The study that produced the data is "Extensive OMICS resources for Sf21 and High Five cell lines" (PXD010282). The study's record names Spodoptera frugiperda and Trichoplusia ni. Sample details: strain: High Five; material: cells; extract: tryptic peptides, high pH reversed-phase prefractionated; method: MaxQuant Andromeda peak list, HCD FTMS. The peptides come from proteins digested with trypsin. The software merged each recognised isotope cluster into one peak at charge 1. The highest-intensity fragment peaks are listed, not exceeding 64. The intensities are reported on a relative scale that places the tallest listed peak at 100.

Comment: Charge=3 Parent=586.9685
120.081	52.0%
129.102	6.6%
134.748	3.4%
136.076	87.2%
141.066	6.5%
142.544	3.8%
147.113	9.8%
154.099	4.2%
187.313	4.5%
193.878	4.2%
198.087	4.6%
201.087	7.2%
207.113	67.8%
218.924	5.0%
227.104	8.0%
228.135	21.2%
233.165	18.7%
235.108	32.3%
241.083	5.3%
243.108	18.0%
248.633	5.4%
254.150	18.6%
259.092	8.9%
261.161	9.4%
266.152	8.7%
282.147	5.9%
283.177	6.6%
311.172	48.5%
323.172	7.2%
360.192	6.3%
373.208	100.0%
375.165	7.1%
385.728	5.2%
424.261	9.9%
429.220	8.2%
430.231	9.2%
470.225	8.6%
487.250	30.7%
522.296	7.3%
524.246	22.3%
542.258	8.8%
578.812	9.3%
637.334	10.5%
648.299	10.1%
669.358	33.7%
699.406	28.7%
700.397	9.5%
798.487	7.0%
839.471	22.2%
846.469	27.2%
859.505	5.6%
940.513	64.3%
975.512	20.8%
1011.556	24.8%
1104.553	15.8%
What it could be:
1) EAVNQIEEFIVNPEK (confident, 99%)
Chemical formula: C78H123N19O27 | Calculated mass: 1757.8836 Da | Precursor error: +0.1 ppm | Share of listed intensity explained: 40% | Cleavages seen: 9 of 14 | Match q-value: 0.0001
Peaks accounted for: 373.208 (y(3)), 120.081 (immonium F), 311.172 (internal VNP), 487.250 (y(4)), 699.406 (y(6)), 846.469 (y(7)), 524.246 (b(5)-H2O), 975.512 (y(8)), 1104.553 (y(9)), 637.334 (b(6)-H2O), 147.113 (y(1)), 542.258 (b(5)), 470.225 (y(4)-NH3), 201.087 (b(2)), 129.102 (y(1)-H2O), 282.147 (b(3)-H2O)